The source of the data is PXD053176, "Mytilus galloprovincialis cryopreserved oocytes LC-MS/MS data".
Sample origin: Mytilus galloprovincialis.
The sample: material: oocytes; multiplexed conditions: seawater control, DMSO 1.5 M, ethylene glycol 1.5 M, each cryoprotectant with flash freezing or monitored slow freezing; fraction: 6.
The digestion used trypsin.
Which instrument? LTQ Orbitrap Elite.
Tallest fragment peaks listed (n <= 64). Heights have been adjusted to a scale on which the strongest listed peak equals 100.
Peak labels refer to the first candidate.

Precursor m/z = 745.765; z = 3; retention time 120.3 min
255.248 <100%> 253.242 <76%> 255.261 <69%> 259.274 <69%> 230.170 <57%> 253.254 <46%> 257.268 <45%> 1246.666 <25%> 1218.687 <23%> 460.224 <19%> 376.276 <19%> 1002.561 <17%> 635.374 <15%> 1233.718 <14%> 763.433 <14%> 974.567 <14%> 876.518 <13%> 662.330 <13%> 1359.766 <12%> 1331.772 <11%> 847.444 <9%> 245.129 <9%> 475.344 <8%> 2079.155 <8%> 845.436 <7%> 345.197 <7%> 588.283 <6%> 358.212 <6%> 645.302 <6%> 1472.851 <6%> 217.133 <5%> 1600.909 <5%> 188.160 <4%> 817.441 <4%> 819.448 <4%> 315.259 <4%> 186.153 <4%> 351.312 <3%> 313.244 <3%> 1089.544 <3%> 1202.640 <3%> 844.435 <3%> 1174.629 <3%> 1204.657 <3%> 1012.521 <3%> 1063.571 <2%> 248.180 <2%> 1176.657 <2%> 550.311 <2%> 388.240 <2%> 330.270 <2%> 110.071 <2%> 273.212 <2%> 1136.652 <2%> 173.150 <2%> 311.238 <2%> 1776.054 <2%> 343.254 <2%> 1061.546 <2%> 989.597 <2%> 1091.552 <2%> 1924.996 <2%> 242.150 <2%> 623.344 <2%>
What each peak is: y1 at 376.276, y2 at 475.344, y3 at 635.374, y4 at 763.433, y5 at 876.518, y6 at 989.597, y8 at 1233.718, y11 at 1776.054, b1 at 345.197, b2 at 460.224, b3 at 588.283, b4 at 645.302, b5 at 1002.561, b6++ at 550.311, b8 at 1359.766, b9 at 1472.851, b10 at 1600.909, a5 at 974.567, a8 at 1331.772, internal PFI at 358.212, cleaved tag at 230.170
Leading candidate: [TMT6plex]-DDQGK[TMT6plex]PFILQC[Carbamidomethyl]VK[TMT6plex]
Posterior probability: 0.99
Modifications: a TMT 6/10/11-plex tag on the N-terminus, a TMT 6/10/11-plex tag on K5, carbamidomethylation on C11 and a TMT 6/10/11-plex tag on K13 | Calculated monoisotopic mass: 2234.2702 Da | Share of listed intensity explained: 31% | Bond coverage: 12 of 12 | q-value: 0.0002 | Source protein: Aspartate aminotransferase (MGAL_10B071831, A0A8B6G9A0) | Position in protein: 67-79 | Observed mass: 2234.273 Da